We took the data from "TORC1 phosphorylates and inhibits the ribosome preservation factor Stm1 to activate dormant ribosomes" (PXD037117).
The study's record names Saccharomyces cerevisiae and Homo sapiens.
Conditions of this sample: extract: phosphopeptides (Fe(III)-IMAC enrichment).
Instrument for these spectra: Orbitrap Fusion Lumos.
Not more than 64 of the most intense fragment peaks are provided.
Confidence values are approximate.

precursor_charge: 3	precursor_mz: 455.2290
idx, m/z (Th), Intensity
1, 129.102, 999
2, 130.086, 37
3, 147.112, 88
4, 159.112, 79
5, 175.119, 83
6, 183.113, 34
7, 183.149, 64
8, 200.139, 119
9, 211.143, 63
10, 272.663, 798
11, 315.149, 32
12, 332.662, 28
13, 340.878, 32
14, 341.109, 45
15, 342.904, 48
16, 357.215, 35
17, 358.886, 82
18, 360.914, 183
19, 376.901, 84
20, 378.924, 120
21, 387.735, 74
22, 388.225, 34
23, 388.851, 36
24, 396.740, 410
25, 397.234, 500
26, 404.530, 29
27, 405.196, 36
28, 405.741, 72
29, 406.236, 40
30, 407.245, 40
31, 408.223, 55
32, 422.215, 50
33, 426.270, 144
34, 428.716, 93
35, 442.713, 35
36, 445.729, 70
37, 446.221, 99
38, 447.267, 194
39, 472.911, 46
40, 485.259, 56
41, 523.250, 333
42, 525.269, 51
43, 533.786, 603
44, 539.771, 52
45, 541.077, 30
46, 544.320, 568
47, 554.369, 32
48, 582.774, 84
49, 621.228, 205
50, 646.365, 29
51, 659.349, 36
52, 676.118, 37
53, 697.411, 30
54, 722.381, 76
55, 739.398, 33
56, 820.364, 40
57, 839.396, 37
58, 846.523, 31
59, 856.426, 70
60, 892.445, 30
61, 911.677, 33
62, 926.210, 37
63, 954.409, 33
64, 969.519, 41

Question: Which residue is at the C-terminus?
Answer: R (arginine).

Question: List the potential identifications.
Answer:
* AKPLS(ph)QDPGSKR - very high

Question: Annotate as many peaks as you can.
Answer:
- 272.663: y5++
- 533.786: y10-H3PO4++
- 544.320: y5
- 621.228: internal-PLS(ph)QD
- 447.267: y4
- 200.139: b2
- 428.716: y8-H3PO4++
- 582.774: y10++
- 175.119: y1
- 722.381: b7-H3PO4
- 856.426: y8-H3PO4
- 485.259: y9-H3PO4++
- 969.519: y9-H3PO4
- 820.364: b7
- 388.851: y10+++
- 659.349: y6
- 183.113: b2-NH3
- 954.409: y8